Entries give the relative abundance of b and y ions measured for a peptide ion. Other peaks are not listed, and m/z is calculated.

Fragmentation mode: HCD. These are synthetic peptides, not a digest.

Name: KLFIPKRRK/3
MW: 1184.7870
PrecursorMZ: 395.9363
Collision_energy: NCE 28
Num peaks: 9
147.11 2 y1
242.19 1 b2
342.74 4 y5^2
399.28 5 y6^2
442.30 1 b7^2
472.81 65 y7^2
520.35 2 b8^2
529.35 100 y8^2
684.46 2 y5

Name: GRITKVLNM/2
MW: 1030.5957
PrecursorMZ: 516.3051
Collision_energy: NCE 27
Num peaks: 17
150.06 16 y1
214.13 7 b2
264.10 81 y2
327.21 3 b3
328.22 5 b6^2
377.19 19 y3
384.76 32 b7^2
428.26 15 b4
441.78 32 b8^2
476.25 5 y4
556.36 31 b5
604.35 3 y5
655.42 62 b6
705.40 2 y6
768.51 100 b7
818.48 6 y7
882.55 4 b8

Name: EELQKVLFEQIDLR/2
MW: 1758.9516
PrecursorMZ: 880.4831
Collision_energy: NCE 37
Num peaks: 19
175.12 31 y1
259.09 61 b2
288.20 76 y2
372.18 12 b3
403.23 7 y3
500.24 6 b4
516.31 7 y4
628.33 2 b5
630.87 3 y10^2
644.37 26 y5
727.40 14 b6
773.42 21 y6
840.48 4 b7
920.48 54 y7
1033.57 100 y8
1132.64 76 y9
1260.73 38 y10
1388.79 11 y11
1501.87 2 y12

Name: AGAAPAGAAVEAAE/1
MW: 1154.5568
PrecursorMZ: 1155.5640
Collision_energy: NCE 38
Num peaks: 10
129.07 5 b2
148.06 3 y1
200.10 33 b3
219.10 3 y2
271.14 23 b4
368.19 100 b5
439.23 11 b6
496.25 15 b7
567.29 13 b8
638.33 5 b9